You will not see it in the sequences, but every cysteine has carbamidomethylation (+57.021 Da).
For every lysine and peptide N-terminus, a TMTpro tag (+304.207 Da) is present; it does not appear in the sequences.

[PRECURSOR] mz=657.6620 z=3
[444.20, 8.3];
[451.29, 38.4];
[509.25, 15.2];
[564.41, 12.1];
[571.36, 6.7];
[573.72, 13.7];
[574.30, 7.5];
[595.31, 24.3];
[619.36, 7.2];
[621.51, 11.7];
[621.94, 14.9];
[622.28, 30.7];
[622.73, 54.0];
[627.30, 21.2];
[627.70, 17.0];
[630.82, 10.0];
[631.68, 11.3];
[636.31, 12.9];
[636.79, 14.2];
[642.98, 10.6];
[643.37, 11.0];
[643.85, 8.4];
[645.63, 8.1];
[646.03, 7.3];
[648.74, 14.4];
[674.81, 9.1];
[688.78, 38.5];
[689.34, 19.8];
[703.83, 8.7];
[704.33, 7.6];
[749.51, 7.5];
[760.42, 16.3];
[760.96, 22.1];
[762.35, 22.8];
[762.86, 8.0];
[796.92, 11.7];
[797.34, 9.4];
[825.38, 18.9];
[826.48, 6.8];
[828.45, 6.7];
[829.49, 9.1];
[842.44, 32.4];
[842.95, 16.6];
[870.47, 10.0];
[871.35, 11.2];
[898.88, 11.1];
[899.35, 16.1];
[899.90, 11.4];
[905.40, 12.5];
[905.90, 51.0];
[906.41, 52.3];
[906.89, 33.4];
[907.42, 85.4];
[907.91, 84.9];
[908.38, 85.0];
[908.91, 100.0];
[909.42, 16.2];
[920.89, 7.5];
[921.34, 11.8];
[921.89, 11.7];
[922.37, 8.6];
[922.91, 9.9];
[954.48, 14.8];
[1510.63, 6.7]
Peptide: RPLGCEETEFCIR - high
PTMs: only the fixed ones
Theoretical neutral mass: 1969.9675 Da
Error: -1.7 ppm
Intensity explained: 22%
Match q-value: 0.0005
Species: Streptomyces formicae
Observed mass: 1969.964 Da
Order taken from the database: P2-G4, C5-E6, T8-E9
Peaks accounted for:
m/z 509.25: b(6)^2+
m/z 573.72: b(7)^2+
m/z 595.31: y(4)
m/z 622.73: y(9)^2+
m/z 643.37: a(3)
m/z 688.78: b(9)^2+
m/z 762.35: b(10)^2+
m/z 825.38: y(6)
m/z 826.48: y(6) M+1
m/z 842.44: b(11)^2+
m/z 870.47: b(5)-H2O
m/z 899.35: b(12)^2+
m/z 954.48: y(7)
m/z 1510.63: y(12)

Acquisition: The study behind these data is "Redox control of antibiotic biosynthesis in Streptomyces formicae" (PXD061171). This sample is of Streptomyces formicae origin. The sample: material: whole-cell biomass; medium: SFM agar; time: 5 days growth. Proteins were digested with trypsin. The instrument in this experiment was Orbitrap Eclipse; ions were fragmented by CID. Fragments were measured at unit resolution, so match them within 0.5 m/z.